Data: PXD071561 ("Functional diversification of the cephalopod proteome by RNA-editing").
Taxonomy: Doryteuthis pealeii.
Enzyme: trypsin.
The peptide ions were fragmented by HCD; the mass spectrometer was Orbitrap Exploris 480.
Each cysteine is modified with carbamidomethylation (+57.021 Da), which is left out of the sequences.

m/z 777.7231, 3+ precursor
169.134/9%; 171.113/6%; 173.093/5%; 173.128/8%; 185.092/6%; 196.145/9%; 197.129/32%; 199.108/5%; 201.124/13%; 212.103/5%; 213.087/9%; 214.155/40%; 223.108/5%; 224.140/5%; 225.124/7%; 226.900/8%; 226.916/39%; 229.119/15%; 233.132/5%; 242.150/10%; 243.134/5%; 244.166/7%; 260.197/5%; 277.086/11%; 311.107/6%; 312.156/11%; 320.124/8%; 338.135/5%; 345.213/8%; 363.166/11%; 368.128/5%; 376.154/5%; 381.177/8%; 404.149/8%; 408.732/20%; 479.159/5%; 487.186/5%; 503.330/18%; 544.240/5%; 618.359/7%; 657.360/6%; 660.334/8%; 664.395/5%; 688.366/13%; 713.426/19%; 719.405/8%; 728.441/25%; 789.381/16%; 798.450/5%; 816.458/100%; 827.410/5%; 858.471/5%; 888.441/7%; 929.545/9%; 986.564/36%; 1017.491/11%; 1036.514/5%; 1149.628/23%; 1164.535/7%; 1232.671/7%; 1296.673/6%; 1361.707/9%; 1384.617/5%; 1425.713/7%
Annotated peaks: 816.46 [y7+] | 214.16 [a2+] | 986.56 [y9+] | 1149.63 [y10+] | 408.73 [y7++] | 503.33 [y4+] | 789.38 [b7-H2O+] | 229.12 [int. VE] | 201.12 [int. IS] | 277.09 [int. EM[Oxidation]] | 1017.49 [b9-H2O+] | 312.16 [b3-NH3+] | 242.15 [b2+] | 1361.71 [y12-CH4SO+] | 929.55 [y8+] | 173.13 [int. IS-CO] | 719.41 [y6+] | 660.33 [b6-H2O+] | 320.12 [int. SSY-H2O] | 888.44 [b8-H2O+] | 618.36 [y5+] | 1232.67 [y11-CH4SO+] | 1425.71 [y12+] | 225.12 [b2-NH3+] | 1164.54 [b10-H2O+] | 1296.67 [y11+] | 171.11 [int. GL] | 311.11 [int. M[Oxidation]Y] | 827.41 [y14++] | 368.13 [int. M[Oxidation]YG] | 798.45 [y7-H2O+] | 338.14 [int. SSY] | 376.15 [int. VEM[Oxidation]] | 1036.51 [y18-H2O++] | 199.11 [int. PT] | 1384.62 [b12-H2O+] | 224.14 [b2-H2O+]
Top hit: QISSYVEVEM[Oxidation]YGLPTDTVRK
Estimated probability: 99%
Lower-ranked matches: none close
Modifications: oxidation on M10
Mass error: +0.5 ppm
Intensity explained: 64%
Backbone bonds with an ion: 11 of 19
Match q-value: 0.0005
Protein match: 1-phosphatidylinositol 4,5-bisphosphate phosphodiesterase (Q9NBA8)
Protein positions: 666-685
Precursor neutral mass: 2330.147 Da